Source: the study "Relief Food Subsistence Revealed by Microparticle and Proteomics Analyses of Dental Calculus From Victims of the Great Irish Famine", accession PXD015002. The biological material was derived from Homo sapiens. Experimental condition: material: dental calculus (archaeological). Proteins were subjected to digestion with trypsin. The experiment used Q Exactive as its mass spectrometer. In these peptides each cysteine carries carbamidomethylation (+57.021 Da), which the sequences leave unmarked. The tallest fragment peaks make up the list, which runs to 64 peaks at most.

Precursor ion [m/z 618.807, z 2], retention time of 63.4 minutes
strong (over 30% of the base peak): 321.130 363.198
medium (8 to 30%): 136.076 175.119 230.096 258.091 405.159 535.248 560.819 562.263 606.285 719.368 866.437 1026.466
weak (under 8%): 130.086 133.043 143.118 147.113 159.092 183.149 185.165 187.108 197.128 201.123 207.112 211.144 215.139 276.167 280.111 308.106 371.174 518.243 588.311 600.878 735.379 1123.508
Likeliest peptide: IPCFLAGDTRS
Certainty: 0.99
Close rivals: n/a
Modifications: only the fixed ones | Chemical formula: C53H85N15O17S | Matched intensity: 55% | Neutral mass: 1235.599 Da | Termini: one end was not made by the enzyme | Stretches of unproven order: G7-D8, T9-S11
Fragment annotation: y3 363.198, y5 535.248, y6 606.285, y7 719.368, y8 866.437, y9 1026.466, y10²⁺ 562.263, b2 211.144, b3 371.174, b4 518.243, a2 183.149, int. PC-CO 230.096, int. PC 258.091, int. CF-CO 280.111, int. CF 308.106, int. PCF 405.159, imm. C(cam) 133.043